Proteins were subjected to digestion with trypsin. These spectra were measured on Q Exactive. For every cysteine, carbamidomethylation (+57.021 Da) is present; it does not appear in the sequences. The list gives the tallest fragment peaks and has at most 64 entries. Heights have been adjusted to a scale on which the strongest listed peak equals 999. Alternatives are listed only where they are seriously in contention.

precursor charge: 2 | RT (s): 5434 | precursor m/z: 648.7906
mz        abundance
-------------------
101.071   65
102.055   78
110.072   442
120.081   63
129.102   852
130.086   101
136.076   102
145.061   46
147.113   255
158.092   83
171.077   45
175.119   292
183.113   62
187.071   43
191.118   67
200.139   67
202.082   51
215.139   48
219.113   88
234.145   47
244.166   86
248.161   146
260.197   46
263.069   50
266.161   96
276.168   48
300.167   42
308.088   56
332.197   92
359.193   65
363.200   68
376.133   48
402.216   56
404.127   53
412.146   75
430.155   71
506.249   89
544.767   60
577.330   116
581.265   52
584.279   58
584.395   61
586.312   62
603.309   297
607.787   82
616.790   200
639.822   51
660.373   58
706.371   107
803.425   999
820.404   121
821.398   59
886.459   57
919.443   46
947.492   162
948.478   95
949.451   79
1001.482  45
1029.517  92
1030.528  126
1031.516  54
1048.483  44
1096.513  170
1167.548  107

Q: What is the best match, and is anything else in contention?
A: GSSDM[+15.9949]PETITSR
Posterior probability: 0.99
Alternatives: n/a

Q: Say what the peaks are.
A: 102.06 = Imm-E | 145.06 = b2 | 158.09 = y1-17 | 175.12 = y1 | 363.20 = y3 | 402.22 = y7(2+) | 430.16 = b5-64 | 577.33 = y5 | 616.79 = parent-64(2+) | 706.37 = y6 | 803.43 = y7 | 886.46 = y8-64 | 1001.48 = y9-64